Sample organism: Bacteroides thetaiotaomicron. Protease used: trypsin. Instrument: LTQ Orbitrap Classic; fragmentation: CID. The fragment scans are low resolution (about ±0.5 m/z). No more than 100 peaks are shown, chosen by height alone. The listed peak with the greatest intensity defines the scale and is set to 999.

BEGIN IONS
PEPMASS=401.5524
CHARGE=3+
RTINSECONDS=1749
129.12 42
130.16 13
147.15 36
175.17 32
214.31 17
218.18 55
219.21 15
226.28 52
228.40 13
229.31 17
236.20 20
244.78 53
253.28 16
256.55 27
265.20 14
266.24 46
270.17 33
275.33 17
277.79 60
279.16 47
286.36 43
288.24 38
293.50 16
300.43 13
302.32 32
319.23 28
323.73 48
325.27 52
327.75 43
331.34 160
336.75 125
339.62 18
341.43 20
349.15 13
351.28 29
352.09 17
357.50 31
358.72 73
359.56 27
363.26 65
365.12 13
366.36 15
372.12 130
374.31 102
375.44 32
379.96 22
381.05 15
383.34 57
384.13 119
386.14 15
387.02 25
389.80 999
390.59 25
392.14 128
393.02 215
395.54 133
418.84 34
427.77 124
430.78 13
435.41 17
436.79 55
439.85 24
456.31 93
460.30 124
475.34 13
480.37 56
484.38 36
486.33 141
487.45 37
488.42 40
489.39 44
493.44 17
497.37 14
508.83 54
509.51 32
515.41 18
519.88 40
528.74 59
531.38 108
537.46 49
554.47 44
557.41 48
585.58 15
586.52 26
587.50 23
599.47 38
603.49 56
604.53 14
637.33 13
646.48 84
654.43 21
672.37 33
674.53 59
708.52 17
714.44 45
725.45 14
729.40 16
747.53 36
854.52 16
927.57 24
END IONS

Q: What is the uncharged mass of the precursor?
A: Evaluating 3 × (m/z − 1.00728) gives 1201.635 Da.

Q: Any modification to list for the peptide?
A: No.

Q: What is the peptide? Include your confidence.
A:
1. KPVMTDAEIAK, 0.99

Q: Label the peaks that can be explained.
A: 331.34 -> y3 | 395.54 -> p-H2O(3+) | 372.12 -> b7(2+) | 336.75 -> b6(2+) | 427.77 -> b8-H2O(2+) | 460.30 -> y4 | 531.38 -> y5 | 374.31 -> y7(2+) | 456.31 -> b4 | 646.48 -> y6 | 436.79 -> b8(2+) | 218.18 -> y2 | 226.28 -> b2 | 325.27 -> b3 | 557.41 -> b5 | 323.73 -> y6(2+) | 266.24 -> y5(2+) | 489.39 -> y9(2+) | 129.12 -> y1-H2O | 147.15 -> y1 | 747.53 -> y7 | 672.37 -> b6 | 439.85 -> y8(2+)

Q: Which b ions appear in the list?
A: b2, b3, b4, b5, b6, b7 and b8.

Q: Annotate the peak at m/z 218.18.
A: m/z 218.18 = y2; the last 2 residues (AK), charge 1+.

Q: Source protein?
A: DUF4890 domain-containing protein (K0H07_01870, A0AAW4Z2D2), residues 103 to 113; the same sequence is also encoded elsewhere (other genes: 6).